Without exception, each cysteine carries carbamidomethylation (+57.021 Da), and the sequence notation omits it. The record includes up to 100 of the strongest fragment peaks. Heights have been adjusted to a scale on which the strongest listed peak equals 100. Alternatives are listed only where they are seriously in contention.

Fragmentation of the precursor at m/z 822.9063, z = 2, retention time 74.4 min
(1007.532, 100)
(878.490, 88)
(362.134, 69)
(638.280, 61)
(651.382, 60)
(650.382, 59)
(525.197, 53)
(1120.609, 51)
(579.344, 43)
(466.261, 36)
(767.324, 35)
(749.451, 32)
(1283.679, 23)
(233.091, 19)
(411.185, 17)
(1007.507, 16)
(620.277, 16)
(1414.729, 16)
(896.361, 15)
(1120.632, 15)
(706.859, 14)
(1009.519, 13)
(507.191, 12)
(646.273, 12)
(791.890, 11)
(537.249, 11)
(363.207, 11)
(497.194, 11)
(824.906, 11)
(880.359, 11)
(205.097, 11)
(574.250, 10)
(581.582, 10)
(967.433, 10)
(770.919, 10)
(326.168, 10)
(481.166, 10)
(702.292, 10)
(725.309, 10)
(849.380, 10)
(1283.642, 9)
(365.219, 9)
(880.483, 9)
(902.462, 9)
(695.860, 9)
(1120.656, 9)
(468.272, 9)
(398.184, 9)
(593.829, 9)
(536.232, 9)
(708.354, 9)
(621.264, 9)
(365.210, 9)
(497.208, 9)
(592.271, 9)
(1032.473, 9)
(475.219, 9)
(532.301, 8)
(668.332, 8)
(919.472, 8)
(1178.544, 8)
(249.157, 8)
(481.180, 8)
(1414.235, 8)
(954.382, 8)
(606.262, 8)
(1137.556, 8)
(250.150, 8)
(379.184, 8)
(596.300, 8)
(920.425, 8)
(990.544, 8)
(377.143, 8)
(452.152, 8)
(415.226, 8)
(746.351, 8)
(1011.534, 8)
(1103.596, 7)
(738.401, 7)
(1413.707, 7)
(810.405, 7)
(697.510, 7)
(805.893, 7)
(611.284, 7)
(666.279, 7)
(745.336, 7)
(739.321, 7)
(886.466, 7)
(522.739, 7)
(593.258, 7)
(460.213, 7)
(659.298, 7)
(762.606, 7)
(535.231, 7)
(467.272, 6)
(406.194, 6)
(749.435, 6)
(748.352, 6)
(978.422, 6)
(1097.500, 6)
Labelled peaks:
a2: 205.10
b2: 233.09
b3: 362.13
y3: 365.22
int(EYL): 406.19
y4: 466.26
b4-H2O: 507.19
b4: 525.20
int(EYLE): 535.23
y5: 579.34
b5-H2O: 620.28
b5: 638.28
y6: 650.38
y12^2+: 706.86
y7: 749.45
b6: 767.32
y8: 878.49
b7: 896.36
y9: 1007.53
y10-NH3: 1103.60
y10: 1120.63
y11: 1283.68
Peptide: TMEYLEEVAITFAK [99%]
Modifications: none
Formula: C75H117N15O24S
Calculated mass: 1643.8117 Da
Precursor mass error: -8.3 ppm
Matched intensity: 48%

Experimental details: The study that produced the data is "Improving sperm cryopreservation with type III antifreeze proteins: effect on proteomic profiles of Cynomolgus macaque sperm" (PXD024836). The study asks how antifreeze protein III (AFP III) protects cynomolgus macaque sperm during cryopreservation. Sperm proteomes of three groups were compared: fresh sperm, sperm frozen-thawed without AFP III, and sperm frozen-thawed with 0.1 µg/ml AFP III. Sample details: organism: Macaca fascicularis; material: sperm. The digestion used trypsin. Instrument used: timsTOF Pro.